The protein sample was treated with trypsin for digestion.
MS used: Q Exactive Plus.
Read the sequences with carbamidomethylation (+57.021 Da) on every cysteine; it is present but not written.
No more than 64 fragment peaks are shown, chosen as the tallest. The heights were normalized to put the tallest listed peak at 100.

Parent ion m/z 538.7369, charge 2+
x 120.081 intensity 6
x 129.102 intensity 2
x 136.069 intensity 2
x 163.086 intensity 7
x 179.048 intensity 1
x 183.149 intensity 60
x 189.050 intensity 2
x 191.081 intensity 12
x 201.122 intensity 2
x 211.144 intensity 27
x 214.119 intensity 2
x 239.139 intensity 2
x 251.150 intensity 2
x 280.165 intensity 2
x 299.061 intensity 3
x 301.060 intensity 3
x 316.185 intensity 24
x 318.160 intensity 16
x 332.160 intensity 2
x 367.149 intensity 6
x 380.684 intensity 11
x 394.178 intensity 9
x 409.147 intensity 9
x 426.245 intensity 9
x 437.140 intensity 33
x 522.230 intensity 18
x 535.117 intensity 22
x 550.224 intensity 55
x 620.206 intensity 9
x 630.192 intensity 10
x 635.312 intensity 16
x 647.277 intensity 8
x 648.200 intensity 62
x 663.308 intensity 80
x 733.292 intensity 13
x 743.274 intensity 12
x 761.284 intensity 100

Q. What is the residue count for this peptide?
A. 9 residues in total.

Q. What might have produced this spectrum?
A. S(+79.97)DDHLIPIS (prob. 99%)

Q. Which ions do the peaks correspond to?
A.
- 183.149: internal IP-CO
- 201.122: y(2)-H2O
- 211.144: internal IP
- 251.150: internal HL
- 316.185: y(3)
- 332.160: b(6)-H3PO4(2+)
- 380.684: b(7)-H3PO4(2+)
- 437.140: b(4)-H3PO4
- 535.117: b(4)
- 550.224: b(5)-H3PO4
- 620.206: a(5)
- 630.192: b(5)-H2O
- 648.200: b(5)
- 663.308: b(6)-H3PO4
- 733.292: a(6)
- 743.274: b(6)-H2O
- 761.284: b(6)

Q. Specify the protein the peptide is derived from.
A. Mucolipin-2 (MCOLN2, Q8IZK6), residues 558 to 566.

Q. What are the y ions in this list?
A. y3.

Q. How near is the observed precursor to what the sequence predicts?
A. The calculated m/z is 538.7366, so the error is +0.5 ppm.